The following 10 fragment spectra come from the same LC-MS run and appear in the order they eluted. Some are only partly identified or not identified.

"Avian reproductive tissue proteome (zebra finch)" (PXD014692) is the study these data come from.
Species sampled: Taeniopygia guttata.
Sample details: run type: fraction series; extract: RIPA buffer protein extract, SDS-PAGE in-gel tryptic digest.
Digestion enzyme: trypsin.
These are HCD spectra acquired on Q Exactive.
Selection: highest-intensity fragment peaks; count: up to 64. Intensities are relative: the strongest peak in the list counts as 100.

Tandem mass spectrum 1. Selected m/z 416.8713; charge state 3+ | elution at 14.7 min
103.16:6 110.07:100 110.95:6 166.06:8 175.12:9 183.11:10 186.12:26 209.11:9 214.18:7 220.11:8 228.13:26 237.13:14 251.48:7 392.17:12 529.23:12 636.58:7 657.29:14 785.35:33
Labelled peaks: {"110.07": "imm(H)", "175.12": "y1", "228.13": "b2", "237.13": "int(VH)", "392.17": "y3", "529.23": "y4", "657.29": "y5", "785.35": "y6"}
Call: INVHQQHGC(cam)R
Reliability: very high, 98%
Also possible: none
Molecular formula: C50H81N21O15S
Explained intensity: 70%
Taxon: Taeniopygia guttata

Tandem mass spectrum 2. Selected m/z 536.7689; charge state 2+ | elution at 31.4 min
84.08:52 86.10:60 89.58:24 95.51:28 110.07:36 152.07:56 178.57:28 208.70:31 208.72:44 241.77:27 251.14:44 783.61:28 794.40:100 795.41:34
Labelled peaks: {"84.08": "imm(K-NH3)", "795.41": "y6"}
Call: YNYKEEVK
Reliability: low, 55%
Also possible: none

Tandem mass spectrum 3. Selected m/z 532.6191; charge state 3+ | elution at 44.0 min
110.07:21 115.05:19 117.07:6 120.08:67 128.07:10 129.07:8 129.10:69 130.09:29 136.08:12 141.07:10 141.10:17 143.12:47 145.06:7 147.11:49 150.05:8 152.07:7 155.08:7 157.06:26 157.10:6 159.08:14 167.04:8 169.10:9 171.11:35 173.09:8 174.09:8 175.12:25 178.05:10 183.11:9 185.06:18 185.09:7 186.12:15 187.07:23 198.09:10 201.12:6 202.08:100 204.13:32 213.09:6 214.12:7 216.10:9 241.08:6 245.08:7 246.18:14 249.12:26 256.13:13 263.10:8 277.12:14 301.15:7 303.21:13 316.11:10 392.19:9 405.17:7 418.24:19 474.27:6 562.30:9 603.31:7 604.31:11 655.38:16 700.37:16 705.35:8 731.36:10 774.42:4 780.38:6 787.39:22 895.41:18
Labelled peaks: none made
Call: not identified

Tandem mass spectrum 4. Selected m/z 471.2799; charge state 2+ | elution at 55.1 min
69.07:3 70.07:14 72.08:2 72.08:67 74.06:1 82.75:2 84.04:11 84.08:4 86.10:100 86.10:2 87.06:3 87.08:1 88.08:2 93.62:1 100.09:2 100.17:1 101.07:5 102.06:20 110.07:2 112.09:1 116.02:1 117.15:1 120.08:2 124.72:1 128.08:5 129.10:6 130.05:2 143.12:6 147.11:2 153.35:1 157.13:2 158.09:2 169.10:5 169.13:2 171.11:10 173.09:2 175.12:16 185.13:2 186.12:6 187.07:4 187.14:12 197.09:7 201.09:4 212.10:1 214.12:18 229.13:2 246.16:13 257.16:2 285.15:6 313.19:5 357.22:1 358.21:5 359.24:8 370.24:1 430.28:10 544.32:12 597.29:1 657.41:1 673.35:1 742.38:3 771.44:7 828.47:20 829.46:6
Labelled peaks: {"84.04": "imm(Q-NH3)", "86.10": "imm(L/I)", "101.07": "imm(Q)", "112.09": "imm(R-NH3)", "143.12": "a2", "158.09": "y1-NH3", "171.11": "b2", "175.12": "y1", "257.16": "a4", "285.15": "b4", "313.19": "int(QAL)", "359.24": "y3", "544.32": "y5", "657.41": "y6", "771.44": "y8", "828.47": "y9"}
Call: IGGGLGQALR
Reliability: moderate, 80%
Also possible: none

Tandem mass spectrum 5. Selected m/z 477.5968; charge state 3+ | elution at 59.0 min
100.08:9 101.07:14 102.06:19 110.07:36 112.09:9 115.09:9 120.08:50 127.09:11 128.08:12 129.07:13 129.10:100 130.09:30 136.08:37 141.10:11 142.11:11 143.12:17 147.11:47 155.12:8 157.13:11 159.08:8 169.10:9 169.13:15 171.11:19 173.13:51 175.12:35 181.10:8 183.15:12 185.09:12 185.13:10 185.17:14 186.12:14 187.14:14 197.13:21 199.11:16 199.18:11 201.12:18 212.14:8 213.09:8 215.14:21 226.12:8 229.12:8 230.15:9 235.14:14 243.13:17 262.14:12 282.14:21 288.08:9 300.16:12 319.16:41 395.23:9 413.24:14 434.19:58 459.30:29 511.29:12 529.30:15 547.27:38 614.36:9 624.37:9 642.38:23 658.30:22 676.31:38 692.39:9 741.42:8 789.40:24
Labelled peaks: none made
Call: none found

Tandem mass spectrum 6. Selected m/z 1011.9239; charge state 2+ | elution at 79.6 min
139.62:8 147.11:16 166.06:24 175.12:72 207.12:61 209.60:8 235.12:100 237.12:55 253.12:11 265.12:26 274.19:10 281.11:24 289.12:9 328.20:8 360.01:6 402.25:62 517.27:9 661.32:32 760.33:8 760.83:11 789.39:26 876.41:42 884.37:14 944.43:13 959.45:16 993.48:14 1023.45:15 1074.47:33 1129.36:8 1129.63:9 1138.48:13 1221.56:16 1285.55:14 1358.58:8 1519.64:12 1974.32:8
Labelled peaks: none made
Call: no confident match

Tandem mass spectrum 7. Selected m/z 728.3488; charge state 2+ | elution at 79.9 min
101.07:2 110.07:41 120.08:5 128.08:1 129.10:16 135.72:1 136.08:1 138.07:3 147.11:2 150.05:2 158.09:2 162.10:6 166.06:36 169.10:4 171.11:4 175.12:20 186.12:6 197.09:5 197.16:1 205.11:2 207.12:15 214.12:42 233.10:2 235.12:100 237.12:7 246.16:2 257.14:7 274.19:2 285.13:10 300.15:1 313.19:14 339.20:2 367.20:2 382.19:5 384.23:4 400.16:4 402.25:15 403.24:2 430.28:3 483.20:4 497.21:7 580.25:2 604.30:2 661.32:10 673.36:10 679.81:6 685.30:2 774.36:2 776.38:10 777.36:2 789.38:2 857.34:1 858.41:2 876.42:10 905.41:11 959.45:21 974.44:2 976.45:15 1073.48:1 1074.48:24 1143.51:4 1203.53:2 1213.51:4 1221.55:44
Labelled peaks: none made
Call: no confident match

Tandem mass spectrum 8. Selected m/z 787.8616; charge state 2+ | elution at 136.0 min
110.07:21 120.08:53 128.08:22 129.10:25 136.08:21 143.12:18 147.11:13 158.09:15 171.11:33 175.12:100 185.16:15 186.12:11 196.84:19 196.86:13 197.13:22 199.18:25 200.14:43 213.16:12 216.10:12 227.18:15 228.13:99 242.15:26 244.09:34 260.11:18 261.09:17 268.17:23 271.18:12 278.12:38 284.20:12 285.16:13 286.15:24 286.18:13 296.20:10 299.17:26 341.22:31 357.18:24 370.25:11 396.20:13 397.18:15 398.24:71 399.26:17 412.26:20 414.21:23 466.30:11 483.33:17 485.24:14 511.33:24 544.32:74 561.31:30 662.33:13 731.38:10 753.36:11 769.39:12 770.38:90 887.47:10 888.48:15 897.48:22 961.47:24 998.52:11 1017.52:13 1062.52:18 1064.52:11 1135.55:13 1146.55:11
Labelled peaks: none made
Call: unassigned

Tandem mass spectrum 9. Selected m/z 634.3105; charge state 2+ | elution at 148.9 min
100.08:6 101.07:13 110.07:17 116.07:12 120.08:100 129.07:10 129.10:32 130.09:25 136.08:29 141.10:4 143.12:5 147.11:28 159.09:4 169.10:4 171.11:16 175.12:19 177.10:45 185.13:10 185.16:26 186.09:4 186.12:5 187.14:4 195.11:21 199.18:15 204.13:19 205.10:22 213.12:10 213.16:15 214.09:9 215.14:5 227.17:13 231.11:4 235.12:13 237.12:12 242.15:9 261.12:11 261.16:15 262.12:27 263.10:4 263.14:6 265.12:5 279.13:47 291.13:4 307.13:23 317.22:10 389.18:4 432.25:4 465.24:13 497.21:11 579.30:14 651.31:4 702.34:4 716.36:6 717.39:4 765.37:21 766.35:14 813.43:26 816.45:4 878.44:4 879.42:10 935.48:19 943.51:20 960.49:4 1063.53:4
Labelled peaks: {"120.08": "imm(F)", "129.10": "y1-H2O", "130.09": "y1-NH3", "147.11": "y1", "159.09": "imm(W)", "177.10": "a2", "186.09": "int(GAG)", "186.12": "y2-H2O", "204.13": "y2", "205.10": "b2", "242.15": "int(AGL)", "261.16": "y3", "262.12": "b3", "465.24": "y5", "765.37": "y7", "878.44": "y8", "935.48": "y9", "1063.53": "y11"}
Call: GFGAGLWNGFGGK
Reliability: high, 90%
Also possible: none
Molecular formula: C60H82N16O15
Explained intensity: 43%
Taxon: Taeniopygia guttata

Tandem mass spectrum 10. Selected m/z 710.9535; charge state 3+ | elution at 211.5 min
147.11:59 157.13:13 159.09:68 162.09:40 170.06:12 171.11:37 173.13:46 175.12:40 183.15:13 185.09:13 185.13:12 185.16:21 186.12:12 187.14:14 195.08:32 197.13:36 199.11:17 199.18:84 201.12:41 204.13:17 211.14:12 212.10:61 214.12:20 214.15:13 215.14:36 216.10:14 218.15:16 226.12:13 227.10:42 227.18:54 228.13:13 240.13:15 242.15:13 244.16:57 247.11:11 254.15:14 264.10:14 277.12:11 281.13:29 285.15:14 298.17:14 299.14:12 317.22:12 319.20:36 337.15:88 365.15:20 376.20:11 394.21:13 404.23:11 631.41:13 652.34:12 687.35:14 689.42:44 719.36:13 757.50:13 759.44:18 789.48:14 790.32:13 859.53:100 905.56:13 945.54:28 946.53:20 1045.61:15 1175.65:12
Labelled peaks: none made
Call: unassigned